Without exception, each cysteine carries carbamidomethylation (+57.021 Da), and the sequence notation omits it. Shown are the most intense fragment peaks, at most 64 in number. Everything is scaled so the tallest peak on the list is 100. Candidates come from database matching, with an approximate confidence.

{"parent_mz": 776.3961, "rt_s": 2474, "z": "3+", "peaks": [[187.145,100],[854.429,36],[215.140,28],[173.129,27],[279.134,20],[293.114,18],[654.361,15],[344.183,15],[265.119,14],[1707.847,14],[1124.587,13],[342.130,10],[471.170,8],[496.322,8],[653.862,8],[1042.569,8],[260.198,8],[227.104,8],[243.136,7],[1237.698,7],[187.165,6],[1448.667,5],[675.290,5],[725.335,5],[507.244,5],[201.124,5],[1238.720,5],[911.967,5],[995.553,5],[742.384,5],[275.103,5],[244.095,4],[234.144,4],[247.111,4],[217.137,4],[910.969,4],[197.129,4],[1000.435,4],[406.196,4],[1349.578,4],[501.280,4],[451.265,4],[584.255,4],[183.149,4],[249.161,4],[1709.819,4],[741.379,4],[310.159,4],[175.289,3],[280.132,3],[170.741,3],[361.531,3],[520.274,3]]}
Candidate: TIEYLPEDEIEEQLEHVIK, 99%
Mods: none | Elemental formula: C104H163N23O37 | Calculated monoisotopic mass: 2326.1580 Da | Stretches of unproven order: T1-I2, P6-E7, D8-I10, E12-E15, H16-V17, I18-K19
Ions assigned:
- 260.198: y2
- 496.322: y4
- 995.553: y8
- 1124.587: y9
- 741.379: y12 2+
- 1707.847: y14
- 854.429: y14 2+
- 910.969: y15 2+
- 215.140: b2
- 344.183: b3
- 507.244: b4
- 197.129: b2-H2O
- 187.145: a2
- 227.104: int PE
- 243.136: int IE
- 265.119: int EY-CO
- 275.103: int EY-H2O
- 293.114: int EY
- 342.130: int PED
- 406.196: int IEY
- 471.170: int PEDE
- 584.255: int PEDEI

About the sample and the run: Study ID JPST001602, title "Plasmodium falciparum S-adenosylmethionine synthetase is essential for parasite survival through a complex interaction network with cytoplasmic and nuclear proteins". Experimental condition: organism: Plasmodium falciparum; strain: NF54; extract: streptavidin pull-down of biotinylated proteins; method: nanoLC-MS/MS Orbitrap Exploris 480 DDA positive mode. Digestion enzyme: trypsin. Fragmented by HCD.